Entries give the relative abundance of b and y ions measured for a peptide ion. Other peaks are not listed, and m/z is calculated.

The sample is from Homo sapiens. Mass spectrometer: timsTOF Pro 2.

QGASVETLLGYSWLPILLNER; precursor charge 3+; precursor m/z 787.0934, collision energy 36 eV
257.124 0.18 (b_3)
304.162 0.18 (y_2)
344.156 0.15 (b_4)
418.204 0.15 (y_3)
427.758 0.56 (y_7++)
443.225 0.02 (b_5)
484.300 0.26 (y_8++)
531.289 0.36 (y_4)
572.267 0.16 (b_6)
644.373 0.47 (y_5)
673.315 0.21 (b_7)
757.457 0.30 (y_6)
786.399 0.10 (b_8)
854.509 1.00 (y_7)
899.483 0.17 (b_9)
956.505 0.17 (b_10)
967.594 0.41 (y_8)
1119.568 0.06 (b_11)
1153.673 0.12 (y_9)
1206.600 0.12 (b_12)
1240.705 0.12 (y_10)
1403.768 0.07 (y_11)
1460.790 0.09 (y_12)
1573.874 0.16 (y_13)

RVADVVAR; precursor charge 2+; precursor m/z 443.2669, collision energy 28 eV
345.224 0.60 (y_3)
442.241 0.48 (b_4)
444.293 0.45 (y_4)
541.309 0.73 (b_5)
559.320 0.73 (y_5)
630.357 0.64 (y_6)
640.378 0.64 (b_6)
711.415 1.00 (b_7)
729.425 0.69 (y_7)

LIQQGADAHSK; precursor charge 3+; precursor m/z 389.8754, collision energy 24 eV
279.138 0.85 (y_5++)
314.656 0.66 (y_6++)
371.204 0.57 (y_3)
442.241 0.40 (y_4)
557.268 0.71 (y_5)
628.305 0.62 (y_6)
685.326 1.00 (y_7)

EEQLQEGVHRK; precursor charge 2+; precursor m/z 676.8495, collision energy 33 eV
303.214 0.88 (y_2)
387.151 1.00 (b_3)
440.273 0.43 (y_3)
500.235 0.67 (b_4)
539.341 0.26 (y_4)
596.363 0.94 (y_5)
725.405 0.62 (y_6)
757.336 0.25 (b_6)
853.464 0.67 (y_7)
966.548 0.38 (y_8)
1050.485 0.83 (b_9)
1094.607 0.98 (y_9)

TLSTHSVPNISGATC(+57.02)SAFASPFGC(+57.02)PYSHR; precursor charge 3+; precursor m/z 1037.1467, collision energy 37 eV
540.278 0.66 (b_5)
560.753 0.53 (y_9++)
633.328 0.55 (b_13++)
639.788 0.73 (y_11++)
659.326 0.45 (y_5)
726.378 0.29 (b_7)
842.902 1.00 (b_17++)
916.436 0.73 (b_18++)
937.474 0.16 (b_9)
986.925 0.55 (y_18++)
995.470 0.45 (b_20++)
1050.558 0.33 (b_10)
1120.499 0.25 (y_9)
1192.531 0.38 (y_22++)
1207.531 0.35 (y_10)
1285.581 0.58 (y_24++)
1425.637 0.24 (y_12)
1468.161 0.50 (b_28++)